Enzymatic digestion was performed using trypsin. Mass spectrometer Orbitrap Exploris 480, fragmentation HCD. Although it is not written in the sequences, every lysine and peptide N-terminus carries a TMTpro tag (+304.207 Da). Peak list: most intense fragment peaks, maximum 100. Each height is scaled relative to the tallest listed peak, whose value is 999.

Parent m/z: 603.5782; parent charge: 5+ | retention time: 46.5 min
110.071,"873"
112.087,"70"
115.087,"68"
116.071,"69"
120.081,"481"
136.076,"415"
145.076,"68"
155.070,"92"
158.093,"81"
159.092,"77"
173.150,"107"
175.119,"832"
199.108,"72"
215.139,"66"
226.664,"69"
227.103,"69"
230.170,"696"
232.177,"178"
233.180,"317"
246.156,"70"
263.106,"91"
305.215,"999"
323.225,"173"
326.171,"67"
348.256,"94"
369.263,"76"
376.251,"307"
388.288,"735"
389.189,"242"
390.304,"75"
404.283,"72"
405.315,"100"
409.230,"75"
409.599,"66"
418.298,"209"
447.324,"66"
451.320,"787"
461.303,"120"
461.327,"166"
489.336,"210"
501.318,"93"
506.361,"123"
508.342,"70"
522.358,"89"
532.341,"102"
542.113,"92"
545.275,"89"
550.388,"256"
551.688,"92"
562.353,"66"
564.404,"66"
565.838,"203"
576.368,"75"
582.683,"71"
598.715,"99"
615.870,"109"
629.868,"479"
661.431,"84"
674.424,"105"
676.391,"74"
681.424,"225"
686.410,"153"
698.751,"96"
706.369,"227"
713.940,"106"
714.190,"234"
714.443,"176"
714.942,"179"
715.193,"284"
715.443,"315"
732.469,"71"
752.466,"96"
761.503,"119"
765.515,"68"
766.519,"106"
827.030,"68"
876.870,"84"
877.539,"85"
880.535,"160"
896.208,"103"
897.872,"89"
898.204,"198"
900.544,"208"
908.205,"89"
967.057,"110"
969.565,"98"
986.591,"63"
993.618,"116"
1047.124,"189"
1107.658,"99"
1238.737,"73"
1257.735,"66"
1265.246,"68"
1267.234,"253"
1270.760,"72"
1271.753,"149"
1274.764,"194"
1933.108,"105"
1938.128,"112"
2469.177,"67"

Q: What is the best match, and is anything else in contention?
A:
  ALKPEVDKLNIMAAKR | secure, 99%

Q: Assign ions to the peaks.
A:
175.12,y1 +R
880.54,y5
993.62,y6 +I
1107.66,y7 +N
827.03,y9^2 +KL
551.69,y9^3
1047.12,y13^2
376.25,b1 +A
489.34,b2 +L
461.33,b3^2 +K
681.42,b7^2
598.72,b8^3 +K
674.42,b10^3 +LN
158.09,y1-NH3
661.43,y3-NH3
732.47,y4-NH3
348.26,a1
112.09,imm R-NH3
305.22,tag ion

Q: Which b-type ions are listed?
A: b1, b2, b3, b7, b8 and b10.

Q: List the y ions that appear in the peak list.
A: y1, y5, y6, y7, y9 and y13.

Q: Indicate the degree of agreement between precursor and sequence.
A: We calculate m/z 603.5798, so the error is -2.7 ppm.

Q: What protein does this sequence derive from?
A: Catenin alpha-1 (CTNNA1, P35221), residues 179 to 194.